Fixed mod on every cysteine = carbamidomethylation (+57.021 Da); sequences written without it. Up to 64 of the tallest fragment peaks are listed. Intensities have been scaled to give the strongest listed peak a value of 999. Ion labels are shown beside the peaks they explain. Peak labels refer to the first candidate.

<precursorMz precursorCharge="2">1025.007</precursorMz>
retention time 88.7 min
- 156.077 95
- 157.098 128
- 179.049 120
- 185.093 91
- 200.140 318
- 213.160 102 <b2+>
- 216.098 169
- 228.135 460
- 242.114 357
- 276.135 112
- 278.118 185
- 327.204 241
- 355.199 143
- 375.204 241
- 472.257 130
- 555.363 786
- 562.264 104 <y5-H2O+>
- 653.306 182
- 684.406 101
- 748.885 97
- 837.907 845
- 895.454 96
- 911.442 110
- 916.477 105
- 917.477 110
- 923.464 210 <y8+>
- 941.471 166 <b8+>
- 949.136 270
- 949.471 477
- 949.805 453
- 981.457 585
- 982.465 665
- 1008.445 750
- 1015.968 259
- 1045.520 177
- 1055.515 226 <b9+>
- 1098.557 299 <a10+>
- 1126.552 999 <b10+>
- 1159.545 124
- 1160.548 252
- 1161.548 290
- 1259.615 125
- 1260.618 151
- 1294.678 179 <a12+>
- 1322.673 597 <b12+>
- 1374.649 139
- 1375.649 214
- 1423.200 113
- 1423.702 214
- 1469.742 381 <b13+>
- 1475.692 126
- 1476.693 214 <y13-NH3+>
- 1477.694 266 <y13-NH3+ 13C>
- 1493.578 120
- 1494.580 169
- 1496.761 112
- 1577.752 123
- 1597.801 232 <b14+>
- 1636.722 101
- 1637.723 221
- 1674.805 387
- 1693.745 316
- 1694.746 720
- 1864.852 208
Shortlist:
  VIVEDRNDNAPVFQNTAF (0.90)
Formula: C90H137N25O30; Monoisotopic mass: 2047.9963 Da; Order taken from the database: V1-I2, V3-D8, P11-V12, N15-F18

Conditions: Material from Homo sapiens was analysed. Sample conditions: method: Orbitrap Fusion Lumos, chymotrypsin digest, EThcD. Cleaved with chymotrypsin. Frag. method: HCD.